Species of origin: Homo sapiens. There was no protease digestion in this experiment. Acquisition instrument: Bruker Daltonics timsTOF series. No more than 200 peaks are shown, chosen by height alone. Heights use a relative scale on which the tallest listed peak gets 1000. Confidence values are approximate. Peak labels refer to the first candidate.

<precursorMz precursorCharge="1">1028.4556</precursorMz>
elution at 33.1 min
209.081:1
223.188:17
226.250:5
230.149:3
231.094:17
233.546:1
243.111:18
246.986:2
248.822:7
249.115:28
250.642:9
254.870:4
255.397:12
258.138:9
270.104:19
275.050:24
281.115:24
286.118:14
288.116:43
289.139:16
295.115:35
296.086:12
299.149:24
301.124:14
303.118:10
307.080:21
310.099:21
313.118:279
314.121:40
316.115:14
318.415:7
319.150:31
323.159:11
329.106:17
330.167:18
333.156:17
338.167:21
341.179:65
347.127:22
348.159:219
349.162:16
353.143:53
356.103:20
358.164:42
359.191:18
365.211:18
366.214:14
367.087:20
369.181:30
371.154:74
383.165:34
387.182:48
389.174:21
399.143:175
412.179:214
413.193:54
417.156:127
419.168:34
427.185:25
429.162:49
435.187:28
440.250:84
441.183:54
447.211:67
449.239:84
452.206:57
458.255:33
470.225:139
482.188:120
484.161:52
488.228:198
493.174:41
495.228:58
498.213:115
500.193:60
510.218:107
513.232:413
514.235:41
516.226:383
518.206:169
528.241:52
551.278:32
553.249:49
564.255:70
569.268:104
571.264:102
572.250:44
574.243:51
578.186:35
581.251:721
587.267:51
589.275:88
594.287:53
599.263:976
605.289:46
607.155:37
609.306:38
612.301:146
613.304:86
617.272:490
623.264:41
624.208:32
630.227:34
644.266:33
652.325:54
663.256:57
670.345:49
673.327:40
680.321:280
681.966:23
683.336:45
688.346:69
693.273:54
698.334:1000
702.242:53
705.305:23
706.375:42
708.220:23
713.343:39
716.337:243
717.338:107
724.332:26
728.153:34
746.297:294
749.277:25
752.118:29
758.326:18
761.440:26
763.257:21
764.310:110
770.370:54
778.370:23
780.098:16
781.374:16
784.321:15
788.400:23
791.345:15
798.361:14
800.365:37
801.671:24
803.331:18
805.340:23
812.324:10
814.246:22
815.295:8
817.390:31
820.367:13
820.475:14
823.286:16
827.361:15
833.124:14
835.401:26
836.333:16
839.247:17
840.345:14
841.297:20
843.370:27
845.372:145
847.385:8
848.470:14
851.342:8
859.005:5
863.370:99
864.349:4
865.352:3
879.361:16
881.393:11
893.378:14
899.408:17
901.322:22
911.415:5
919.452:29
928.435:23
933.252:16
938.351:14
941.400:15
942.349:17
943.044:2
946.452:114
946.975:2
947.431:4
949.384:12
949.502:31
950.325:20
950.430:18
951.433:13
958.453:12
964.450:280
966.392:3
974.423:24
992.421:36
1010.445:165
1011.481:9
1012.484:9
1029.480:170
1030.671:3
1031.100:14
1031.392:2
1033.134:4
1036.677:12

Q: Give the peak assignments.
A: y2 (313.118); y3 (412.179); y4 (513.232); y5 (612.301); y6 (683.336); y7 (770.370); y8 (899.408); b4 (417.156); b5 (516.226); b6 (617.272); b7 (716.337); b8 (863.370); y4-CH4SO (449.239); y4-H2O (495.228); y5-H2O (594.287); y7-CH4SO (706.375); y8-CH4SO (835.401); y8-H2O (881.393); b4-H2O (399.143); b5-H2O (498.213); b6-H2O (599.263); b7-H2O (698.334); b8-H2O (845.372); a2 (231.094); a5 (488.228); a6 (589.275); a7 (688.346); parent-CH4SO (964.450); parent-H2O (1010.445); int(SAV) (258.138); int(ESA-H2O) (270.104); int(ESA) (288.116); int(TVM[Oxidation]) (348.159); int(SAVT) (359.191); int(ESAV) (387.182); y2 13C (314.121); int(TVM[Oxidation]) 13C (349.162); y4 13C (514.235); y5 13C (613.304); b7 13C (717.338)

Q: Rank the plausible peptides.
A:
#1 EESAVTVM[Oxidation]F [99%]